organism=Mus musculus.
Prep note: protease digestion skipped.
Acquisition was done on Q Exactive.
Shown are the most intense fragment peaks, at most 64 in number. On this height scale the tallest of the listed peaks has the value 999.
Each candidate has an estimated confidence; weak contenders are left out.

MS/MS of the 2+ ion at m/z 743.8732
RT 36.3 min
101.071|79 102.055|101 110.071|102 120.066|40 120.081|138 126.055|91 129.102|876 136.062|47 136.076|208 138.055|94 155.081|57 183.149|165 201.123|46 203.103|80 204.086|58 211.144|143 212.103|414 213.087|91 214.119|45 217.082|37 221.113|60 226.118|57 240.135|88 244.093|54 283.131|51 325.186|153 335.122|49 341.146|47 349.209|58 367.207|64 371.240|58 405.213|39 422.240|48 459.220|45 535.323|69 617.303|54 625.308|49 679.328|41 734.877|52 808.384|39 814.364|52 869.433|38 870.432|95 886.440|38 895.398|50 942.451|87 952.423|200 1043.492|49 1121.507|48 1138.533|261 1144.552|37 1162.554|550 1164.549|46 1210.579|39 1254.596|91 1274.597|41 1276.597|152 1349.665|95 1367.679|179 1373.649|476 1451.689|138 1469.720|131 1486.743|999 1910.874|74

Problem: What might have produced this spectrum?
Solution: IPNPIGSENSEKTT, probability 99%

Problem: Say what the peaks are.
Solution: y1-H2O at 102.055; y1 at 120.066; a2 at 183.149; y2-H2O at 203.103; b2 at 211.144; y2 at 221.113; b3 at 325.186; y3 at 349.209; b4-NH3 at 405.213; b4 at 422.240; int NSEK at 459.220; b5 at 535.323; b12-NH3^2 at 625.308; y6 at 679.328; p-H2O^2 at 734.877; y8 at 895.398; y9 at 952.423; b11-NH3 at 1121.507; b11 at 1138.533; y11-H2O at 1144.552; y11 at 1162.554; y12 at 1276.597; b13-H2O at 1349.665; b13 at 1367.679; y13 at 1373.649; p at 1486.743

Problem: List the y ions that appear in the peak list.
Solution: y1, y2, y3, y6, y8, y9, y11, y12 and y13.